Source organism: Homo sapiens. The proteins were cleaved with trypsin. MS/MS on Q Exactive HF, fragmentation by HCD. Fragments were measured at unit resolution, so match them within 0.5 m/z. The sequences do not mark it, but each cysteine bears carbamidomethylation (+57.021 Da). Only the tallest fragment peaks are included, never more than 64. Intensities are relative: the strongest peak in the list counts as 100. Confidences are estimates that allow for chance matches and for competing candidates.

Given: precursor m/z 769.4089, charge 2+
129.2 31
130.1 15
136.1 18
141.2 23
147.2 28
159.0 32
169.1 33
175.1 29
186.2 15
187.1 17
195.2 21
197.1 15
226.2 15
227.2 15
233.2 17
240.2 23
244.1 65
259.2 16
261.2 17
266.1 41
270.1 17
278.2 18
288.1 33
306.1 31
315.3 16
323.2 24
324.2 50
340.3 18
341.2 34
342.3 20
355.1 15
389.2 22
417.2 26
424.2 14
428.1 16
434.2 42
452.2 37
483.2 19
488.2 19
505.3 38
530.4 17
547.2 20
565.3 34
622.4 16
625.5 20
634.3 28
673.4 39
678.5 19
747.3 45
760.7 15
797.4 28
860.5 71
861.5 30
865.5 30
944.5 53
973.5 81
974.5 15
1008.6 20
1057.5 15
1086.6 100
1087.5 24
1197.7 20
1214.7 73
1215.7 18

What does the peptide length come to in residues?
13 residues in total.

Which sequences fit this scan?
EGHQLLLLEGCIR (0.99)

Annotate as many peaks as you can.
y1: 175.1
y2: 288.1
y4: 505.3
y5: 634.3
y6: 747.3
y7: 860.5
y8: 973.5
y9: 1086.6
y10: 1214.7
b2: 187.1
b3: 324.2
b4: 452.2
b5: 565.3
b6: 678.5
y4-NH3: 488.2
y10-NH3: 1197.7
b2-H2O: 169.1
b3-H2O: 306.1
b4-H2O: 434.2
b5-H2O: 547.2
a2: 159.0
a4: 424.2
precursor-H2O++: 760.7
y7 isotope: 861.5
y8 isotope: 974.5
y9 isotope: 1087.5
y10 isotope: 1215.7

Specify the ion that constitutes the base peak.
m/z 1086.6 = y9; the last 9 residues (LLLLEGCIR), charge 1+.

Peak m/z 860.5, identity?
m/z 860.5 is labelled y7, which refers to the last 7 residues (LLEGCIR), charge 1+.

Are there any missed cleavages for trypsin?
Zero.